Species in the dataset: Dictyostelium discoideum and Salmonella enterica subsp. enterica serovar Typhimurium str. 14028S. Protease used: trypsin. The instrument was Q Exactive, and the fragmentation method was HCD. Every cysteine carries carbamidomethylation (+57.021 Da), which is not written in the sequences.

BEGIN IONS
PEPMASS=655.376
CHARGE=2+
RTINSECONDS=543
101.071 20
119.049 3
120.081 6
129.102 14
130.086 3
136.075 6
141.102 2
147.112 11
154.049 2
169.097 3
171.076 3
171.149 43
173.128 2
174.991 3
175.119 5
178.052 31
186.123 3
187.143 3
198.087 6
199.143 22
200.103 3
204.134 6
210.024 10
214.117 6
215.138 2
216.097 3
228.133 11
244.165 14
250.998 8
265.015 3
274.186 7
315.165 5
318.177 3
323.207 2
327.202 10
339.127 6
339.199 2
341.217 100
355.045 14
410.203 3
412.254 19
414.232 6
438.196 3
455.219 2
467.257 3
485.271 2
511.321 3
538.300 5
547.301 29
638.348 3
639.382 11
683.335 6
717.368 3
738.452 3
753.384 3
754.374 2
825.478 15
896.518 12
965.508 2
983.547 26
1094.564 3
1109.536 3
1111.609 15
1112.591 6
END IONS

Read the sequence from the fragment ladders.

The precursor appears at m/z 655.376 with charge 2+; its neutral mass is 1308.737 Da.

The y ions, taken from the C-terminus, build up from water plus a proton (19.018):
y1 147.112: +128.094 = K
y2 244.165: +97.053 = P
y3 341.217: +97.052 = P
y4 412.254: +71.037 = A
y5 511.321: +99.067 = V
y6 639.382: +128.061 = Q
y7 738.452: +99.070 = V
y8 825.478: +87.026 = S
y9 896.518: +71.040 = A
y10 983.547: +87.029 = S
y11 1111.609: +128.062 = Q
MH+ - last y ion: 198.14 = a mass that would fit V + V

Reading from the N-terminal end, the b series starts at a proton (1.007):
b2 199.143: +198.136 = a mass that would fit V + V
b3 327.202: +128.059 = Q
b4 414.232: +87.030 = S
b5 485.271: +71.039 = A

Result: (198.136 Da)QSASVQVAPPK, incomplete where a mass is shown.

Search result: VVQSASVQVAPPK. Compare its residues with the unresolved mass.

198.136 = VV (calculated 198.137)
Peptide mass: 1308.740 Da (calculated).

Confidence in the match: firm
Fragment assignments: y1 = 147.112; y2 = 244.165; y3 = 341.217; y4 = 412.254; y5 = 511.321; y6 = 639.382; y7 = 738.452; y8 = 825.478; y9 = 896.518; y10 = 983.547; y11 = 1111.609; b2 = 199.143; b3 = 327.202; b4 = 414.232; b5 = 485.271; y1-H2O = 129.102; y1-NH3 = 130.086; y3-H2O = 323.207; y11-H2O++ = 547.301; b5-H2O = 467.257; a2 = 171.149; internal-AP-CO = 141.102; internal-AP = 169.097; internal-QS-H2O = 198.087; internal-QS = 216.097; internal-VQ = 228.133; internal-VQS = 315.165; Q immonium = 101.071